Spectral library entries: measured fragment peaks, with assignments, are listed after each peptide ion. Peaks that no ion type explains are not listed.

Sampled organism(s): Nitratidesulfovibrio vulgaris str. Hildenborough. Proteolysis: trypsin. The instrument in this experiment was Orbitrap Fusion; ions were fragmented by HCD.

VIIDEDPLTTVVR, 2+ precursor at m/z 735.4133
175.12	49 y1
185.17	567 a2
213.16	491 b2
229.12	146 ID internal
471.24	44 IIDE internal
473.19	63 IDED internal
474.30	139 y4
575.36	55 y5
785.49	999 y7
900.52	275 y8
1029.56	264 y9
1144.59	649 y10
1257.67	486 y11
Probability: 0.99